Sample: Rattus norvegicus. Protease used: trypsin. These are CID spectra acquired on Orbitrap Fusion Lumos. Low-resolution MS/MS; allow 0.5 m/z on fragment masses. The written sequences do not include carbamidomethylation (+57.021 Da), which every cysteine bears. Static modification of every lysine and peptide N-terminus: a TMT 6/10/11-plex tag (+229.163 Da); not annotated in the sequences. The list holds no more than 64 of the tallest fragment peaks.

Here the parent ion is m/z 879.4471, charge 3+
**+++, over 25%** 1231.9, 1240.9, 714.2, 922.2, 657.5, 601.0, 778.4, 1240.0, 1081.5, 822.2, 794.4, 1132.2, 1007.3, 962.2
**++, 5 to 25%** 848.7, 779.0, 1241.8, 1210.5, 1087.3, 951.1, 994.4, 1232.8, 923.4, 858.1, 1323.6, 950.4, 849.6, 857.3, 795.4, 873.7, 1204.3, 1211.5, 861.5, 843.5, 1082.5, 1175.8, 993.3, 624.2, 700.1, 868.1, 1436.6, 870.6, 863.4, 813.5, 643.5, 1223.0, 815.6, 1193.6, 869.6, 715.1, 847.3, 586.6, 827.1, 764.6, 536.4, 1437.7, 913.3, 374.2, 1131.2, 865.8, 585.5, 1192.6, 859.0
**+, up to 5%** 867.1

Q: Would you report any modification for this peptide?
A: No reportable modification.

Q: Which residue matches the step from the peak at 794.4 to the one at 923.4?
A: The gap is 129.0, which matches glutamate (E), residue mass 129.0.

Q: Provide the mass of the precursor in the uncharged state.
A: A neutral mass of 2635.319 Da follows from (m/z − 1.00728) × 3.

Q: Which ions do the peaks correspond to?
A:
624.2  y(5)+
794.4  y(7)+ +GI
923.4  y(8)+ +E
994.4  y(9)+ +A
1081.5  y(10)+ +S
1210.5  y(11)+ +E
1323.6  y(12)+ +I
1436.6  y(13)+ +L
962.2  y(15)++ +KE
1132.2  y(18)++ +PNE
1175.8  y(19)++ +S
374.2  b(2)+ +GS
585.5  b(4)+ +PN
536.4  b(6)++ +EK
601.0  b(7)++ +E
657.5  b(8)++ +L
714.2  b(9)++ +I
778.4  b(10)++ +E
822.2  b(11)++ +S
857.3  b(12)++ +A
922.2  b(13)++ +E
950.4  b(14)++ +G
1007.3  b(15)++ +I
1087.3  b(16)++ +C
1231.9  b(19)++ +SSD
848.7  b(12)-H2O++
873.7  precursor-H2O+++
795.4  y(7)+ M+1
1082.5  y(10)+ M+1
1211.5  y(11)+ M+1
1437.7  y(13)+ M+1

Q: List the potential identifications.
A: GSPNEKELIESAEGICSSDR
Assignment confidence: 0.99

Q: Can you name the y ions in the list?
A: y5, y7, y8, y9, y10, y11, y12, y13, y15, y18 and y19.

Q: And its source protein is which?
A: Ring finger protein 213 (Rnf213, A0A8I6AKP6), residues 2874 to 2893 (other genes whose proteins hold it: 1).

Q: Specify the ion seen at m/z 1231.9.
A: mz=1231.9; ion=b(19)++; description=the first 19 residues (GSPNEKELIESAEGICSSD), charge 2+